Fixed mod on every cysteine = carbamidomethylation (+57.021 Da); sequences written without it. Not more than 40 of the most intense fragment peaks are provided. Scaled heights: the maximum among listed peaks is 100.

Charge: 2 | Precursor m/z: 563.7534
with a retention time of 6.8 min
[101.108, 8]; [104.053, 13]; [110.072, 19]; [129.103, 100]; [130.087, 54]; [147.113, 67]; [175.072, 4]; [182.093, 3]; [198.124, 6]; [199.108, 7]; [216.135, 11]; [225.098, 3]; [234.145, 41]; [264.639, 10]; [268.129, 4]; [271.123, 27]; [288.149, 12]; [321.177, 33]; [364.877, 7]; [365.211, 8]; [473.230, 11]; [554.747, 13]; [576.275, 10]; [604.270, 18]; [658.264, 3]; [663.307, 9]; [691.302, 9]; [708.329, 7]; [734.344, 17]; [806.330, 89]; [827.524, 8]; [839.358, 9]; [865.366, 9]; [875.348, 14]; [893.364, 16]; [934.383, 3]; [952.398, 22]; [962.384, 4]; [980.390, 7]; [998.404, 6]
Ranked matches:
#1 MRAGGMSDSSK | high, 99%
Formula: C42H75N15O17S2
Share of listed intensity explained: 84%
Cleavages seen: 7 of 10
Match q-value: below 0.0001
Observed mass: 1125.492 Da
Stretches of unproven order: M1-R2, A3-G5
Interpreted peaks: 147.113 is y1; 234.145 is y2; 321.177 is y3; 839.358 is y9; 288.149 is b2; 473.230 is b5; 604.270 is b6; 691.302 is b7; 806.330 is b8; 893.364 is b9; 980.390 is b10; 129.103 is y1-H2O; 130.087 is y1-NH3; 216.135 is y2-H2O; 271.123 is b2-NH3; 875.348 is b9-H2O; 962.384 is b10-H2O; 576.275 is a6; 663.307 is a7; 865.366 is a9; 952.398 is a10; 554.747 is prec-H2O++; 175.072 is int. SS; 101.108 is imm K; 104.053 is imm M

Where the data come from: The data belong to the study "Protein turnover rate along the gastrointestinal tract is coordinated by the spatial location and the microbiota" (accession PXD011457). Biological source: Mus musculus. The sample: fraction: SAX fraction pH 11. Proteins were proteolysed with trypsin. Note that fragmentation was by HCD.